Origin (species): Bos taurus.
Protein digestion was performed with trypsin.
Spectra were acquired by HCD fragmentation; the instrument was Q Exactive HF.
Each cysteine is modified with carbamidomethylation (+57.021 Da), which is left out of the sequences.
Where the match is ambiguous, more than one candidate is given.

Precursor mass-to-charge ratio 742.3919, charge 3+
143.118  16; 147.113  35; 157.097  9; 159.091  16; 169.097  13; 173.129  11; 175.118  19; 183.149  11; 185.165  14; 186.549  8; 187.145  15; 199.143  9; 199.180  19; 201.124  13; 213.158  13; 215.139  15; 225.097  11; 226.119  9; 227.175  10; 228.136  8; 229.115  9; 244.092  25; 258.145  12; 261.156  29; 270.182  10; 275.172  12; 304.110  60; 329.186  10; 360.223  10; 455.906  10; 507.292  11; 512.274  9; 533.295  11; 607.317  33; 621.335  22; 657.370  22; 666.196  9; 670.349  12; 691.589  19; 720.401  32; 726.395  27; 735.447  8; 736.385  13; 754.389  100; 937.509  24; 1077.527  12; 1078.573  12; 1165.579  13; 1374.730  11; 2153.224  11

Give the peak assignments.
147.113: y1; 261.156: y2; 360.223: y3; 507.292: y4; 621.335: y5; 720.401: y6; 1374.730: y12; 736.385: y13^2; 607.317: b5; 754.389: b6; 726.395: a6

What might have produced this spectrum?
RSSLYFPPLSDELVNFVNK [99%]

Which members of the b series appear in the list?
b5 and b6.

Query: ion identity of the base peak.
m/z 754.389 is b6: the first 6 residues (RSSLYF), charge 1+.